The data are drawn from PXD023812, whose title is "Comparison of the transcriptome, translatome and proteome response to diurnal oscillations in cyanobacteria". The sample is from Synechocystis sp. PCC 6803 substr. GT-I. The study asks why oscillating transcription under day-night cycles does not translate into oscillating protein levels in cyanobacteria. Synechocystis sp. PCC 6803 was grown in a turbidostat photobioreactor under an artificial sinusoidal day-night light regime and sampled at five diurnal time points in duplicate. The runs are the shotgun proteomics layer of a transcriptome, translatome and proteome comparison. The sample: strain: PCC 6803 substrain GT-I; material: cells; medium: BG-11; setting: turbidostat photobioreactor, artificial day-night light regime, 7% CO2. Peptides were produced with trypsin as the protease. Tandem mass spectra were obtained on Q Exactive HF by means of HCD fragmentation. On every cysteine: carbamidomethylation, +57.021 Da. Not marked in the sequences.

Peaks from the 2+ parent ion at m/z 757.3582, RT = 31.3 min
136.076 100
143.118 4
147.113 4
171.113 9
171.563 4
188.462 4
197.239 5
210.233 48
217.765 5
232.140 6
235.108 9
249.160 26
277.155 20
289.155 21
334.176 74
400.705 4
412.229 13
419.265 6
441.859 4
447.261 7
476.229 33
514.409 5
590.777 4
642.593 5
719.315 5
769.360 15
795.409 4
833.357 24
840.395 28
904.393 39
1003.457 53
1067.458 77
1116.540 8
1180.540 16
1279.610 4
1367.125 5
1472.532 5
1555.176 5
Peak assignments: 232.140: y2 +GR | 476.229: y4 +PM[Oxidation] | 719.315: y6 +NE | 833.357: y7 +N | 904.393: y8 +A | 1067.458: y9 +Y | 1180.540: y10 +I | 590.777: y10²⁺ | 171.113: b2 +VA | 334.176: b3 +Y | 447.261: b4 +I | 795.409: b7 +YAN | 412.229: y4-CH4SO | 769.360: y7-CH4SO | 840.395: y8-CH4SO | 1003.457: y9-CH4SO | 1116.540: y10-CH4SO | 1279.610: y11-CH4SO | 143.118: a2 | 419.265: a4 | 235.108: int AY | 249.160: int YI-CO | 277.155: int YI | 136.076: Imm-Y
Rank 1: VAYIYANNEPM[Oxidation]GR
Confidence in the match: 99%
Modifications: oxidation on M11
Elemental formula: C66H100N18O21S
Calculated monoisotopic mass: 1512.7031 Da
Bond coverage: 8 of 12
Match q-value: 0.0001
Protein match: Slr0645 protein (slr0645, Q55727)
Residues: 76-88
Species: Synechocystis sp.
Measured neutral mass: 1512.702 Da